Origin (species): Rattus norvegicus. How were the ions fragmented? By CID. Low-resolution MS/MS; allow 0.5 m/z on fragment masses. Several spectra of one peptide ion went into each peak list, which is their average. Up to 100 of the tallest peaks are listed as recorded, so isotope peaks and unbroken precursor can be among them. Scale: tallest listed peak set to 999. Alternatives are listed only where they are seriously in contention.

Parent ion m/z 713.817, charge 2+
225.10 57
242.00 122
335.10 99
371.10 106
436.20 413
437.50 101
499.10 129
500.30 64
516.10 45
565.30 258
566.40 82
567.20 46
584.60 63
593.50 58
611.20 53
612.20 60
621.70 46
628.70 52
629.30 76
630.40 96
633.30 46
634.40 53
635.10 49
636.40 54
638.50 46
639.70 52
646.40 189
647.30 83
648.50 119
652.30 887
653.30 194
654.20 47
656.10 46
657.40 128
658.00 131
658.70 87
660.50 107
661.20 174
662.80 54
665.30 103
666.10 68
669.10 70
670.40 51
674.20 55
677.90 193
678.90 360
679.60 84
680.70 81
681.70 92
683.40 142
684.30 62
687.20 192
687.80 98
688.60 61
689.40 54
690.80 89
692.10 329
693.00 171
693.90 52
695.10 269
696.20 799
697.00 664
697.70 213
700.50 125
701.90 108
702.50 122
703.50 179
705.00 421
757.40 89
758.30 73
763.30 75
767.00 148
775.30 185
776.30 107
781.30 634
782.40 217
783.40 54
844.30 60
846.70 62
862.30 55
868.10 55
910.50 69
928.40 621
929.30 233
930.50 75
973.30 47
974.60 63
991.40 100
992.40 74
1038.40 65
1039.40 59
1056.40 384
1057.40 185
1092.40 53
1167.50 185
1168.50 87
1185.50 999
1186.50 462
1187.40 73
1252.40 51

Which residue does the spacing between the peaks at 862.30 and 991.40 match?
Spacing 129.10 -> glutamate (E), residue mass 129.04.

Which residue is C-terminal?
Residue: arginine (R).

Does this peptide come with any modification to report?
Yes - carbamidomethylation on C10.

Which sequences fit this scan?
- LQEQFESETC[+57.0215]R, probability 99%

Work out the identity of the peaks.
335.10 y2+, 436.20 y3+, 565.30 y4+, 652.30 y5+, 781.30 y6+, 928.40 y7+, 1056.40 y8+, 1185.50 y9+, 657.40 y10++, 371.10 b3+, 646.40 b5+, 775.30 b6+, 862.30 b7+, 991.40 b8+, 1092.40 b9+, 1252.40 b10+, 763.30 y6-H2O+, 1038.40 y8-H2O+, 1167.50 y9-H2O+, 225.10 b2-NH3+, 629.30 b5-NH3+, 757.40 b6-H2O+, 844.30 b7-H2O+, 705.00 precursor-H2O++, 566.40 y4+ 13C, 647.30 b5+ 13C, 653.30 y5+ 13C, 776.30 b6+ 13C, 782.40 y6+ 13C, 929.30 y7+ 13C, 992.40 b8+ 13C, 1057.40 y8+ 13C, 1186.50 y9+ 13C

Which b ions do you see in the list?
b3, b5, b6, b7, b8, b9 and b10.

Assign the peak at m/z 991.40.
For m/z 991.40, the assignment is b8+: the first 8 residues (LQEQFESE), charge 1+.

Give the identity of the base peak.
The annotation at m/z 1185.50 is y9+, which stands for the last 9 residues (EQFESETCR), charge 1+.

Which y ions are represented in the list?
y2, y3, y4, y5, y6, y7, y8, y9 and y10.